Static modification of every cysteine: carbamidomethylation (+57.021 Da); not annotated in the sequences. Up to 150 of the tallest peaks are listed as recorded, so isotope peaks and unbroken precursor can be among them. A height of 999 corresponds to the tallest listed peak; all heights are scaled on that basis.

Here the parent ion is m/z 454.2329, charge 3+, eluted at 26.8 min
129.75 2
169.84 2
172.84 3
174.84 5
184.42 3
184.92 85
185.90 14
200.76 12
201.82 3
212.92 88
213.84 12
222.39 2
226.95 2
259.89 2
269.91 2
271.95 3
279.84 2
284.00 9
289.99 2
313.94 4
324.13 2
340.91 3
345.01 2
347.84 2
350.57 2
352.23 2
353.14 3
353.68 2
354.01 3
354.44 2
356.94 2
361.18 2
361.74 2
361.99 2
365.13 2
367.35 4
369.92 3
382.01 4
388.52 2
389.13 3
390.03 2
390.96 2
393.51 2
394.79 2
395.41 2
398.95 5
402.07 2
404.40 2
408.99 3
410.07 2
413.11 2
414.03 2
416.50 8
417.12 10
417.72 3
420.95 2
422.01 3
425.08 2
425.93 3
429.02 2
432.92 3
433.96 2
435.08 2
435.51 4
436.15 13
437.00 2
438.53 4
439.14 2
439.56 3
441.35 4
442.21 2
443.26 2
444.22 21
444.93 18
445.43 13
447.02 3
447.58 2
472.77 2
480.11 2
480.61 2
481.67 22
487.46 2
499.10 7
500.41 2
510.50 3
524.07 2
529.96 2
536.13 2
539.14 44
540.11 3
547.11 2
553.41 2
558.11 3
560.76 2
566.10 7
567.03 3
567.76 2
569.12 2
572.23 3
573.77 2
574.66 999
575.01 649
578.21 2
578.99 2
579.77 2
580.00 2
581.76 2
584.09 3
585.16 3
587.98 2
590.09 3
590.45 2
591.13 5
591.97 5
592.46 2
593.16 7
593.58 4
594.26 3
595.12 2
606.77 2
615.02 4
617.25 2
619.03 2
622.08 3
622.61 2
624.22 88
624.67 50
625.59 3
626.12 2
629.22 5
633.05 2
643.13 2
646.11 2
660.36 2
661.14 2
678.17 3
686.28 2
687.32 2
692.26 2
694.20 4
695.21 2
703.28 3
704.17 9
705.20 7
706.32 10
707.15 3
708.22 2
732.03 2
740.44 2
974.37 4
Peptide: IVADEGFGKPGDR
Confidence: 99%
Other contenders: none found
Modifications: none
Molecular formula: C59H93N17O20
Monoisotopic mass: 1359.6783 Da
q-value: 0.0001
Neutral mass: 1359.677 Da
Order not fixed by the main ion series: E5-K9, P10-R13
Ions assigned: 444.22 [y4]; 481.67 [y9 2+]; 539.14 [y10 2+]; 574.66 [y11 2+]; 624.22 [y12 2+]; 212.92 [b2]; 184.92 [a2]

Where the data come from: Organism: Rhizobium cf. leguminosarum. Digested with trypsin. Data were collected with CID fragmentation on LTQ Orbitrap Elite. Low-resolution MS/MS; allow 0.5 m/z on fragment masses.